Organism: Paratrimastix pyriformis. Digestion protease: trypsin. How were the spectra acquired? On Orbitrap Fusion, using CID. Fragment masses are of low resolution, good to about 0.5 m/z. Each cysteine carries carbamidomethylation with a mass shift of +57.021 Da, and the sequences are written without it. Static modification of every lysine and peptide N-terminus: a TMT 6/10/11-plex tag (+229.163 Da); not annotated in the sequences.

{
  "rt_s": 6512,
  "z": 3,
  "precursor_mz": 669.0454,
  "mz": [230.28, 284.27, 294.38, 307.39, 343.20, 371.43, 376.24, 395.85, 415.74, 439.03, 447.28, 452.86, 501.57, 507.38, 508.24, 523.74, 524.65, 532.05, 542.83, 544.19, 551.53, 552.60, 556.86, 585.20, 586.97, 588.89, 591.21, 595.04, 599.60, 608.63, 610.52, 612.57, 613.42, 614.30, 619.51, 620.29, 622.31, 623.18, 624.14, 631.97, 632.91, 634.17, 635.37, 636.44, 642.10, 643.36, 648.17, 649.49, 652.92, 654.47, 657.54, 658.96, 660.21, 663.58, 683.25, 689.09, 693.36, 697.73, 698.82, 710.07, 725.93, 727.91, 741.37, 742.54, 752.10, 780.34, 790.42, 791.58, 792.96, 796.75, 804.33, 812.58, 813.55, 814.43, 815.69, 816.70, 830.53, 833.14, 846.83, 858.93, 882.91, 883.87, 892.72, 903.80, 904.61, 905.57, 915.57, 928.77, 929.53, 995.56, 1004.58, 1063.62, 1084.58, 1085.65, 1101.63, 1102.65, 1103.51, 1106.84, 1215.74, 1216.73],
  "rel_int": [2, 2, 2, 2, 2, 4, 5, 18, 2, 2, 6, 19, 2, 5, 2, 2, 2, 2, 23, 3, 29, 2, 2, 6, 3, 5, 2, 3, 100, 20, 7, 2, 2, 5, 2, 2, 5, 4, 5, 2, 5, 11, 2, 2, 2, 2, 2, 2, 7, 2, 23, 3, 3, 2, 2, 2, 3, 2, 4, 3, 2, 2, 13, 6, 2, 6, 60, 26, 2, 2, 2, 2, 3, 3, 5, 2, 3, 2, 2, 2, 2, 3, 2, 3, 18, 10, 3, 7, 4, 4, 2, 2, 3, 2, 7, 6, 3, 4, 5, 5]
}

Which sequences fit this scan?
IAAQQYPTLPADMK (99%)

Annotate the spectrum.
376.24 is y(1), 395.85 is y(5) 2+, 507.38 is y(2), 508.24 is y(2) iso1, 551.53 is y(8) 2+, 599.60 is b(9)-H2O 2+, 608.63 is b(9) 2+, 622.31 is y(3), 632.91 is y(9) 2+, 693.36 is y(4), 741.37 is b(5), 742.54 is b(5) iso1, 790.42 is y(5), 791.58 is y(5) iso1, 904.61 is b(6), 905.57 is b(6) iso1, 1004.58 is y(7), 1101.63 is y(8), 1215.74 is b(9)

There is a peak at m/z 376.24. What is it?
You are looking at y(1) at m/z 376.24, which corresponds to the last residue (K), charge 1+.

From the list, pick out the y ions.
y1, y2, y3, y4, y5, y7, y8 and y9.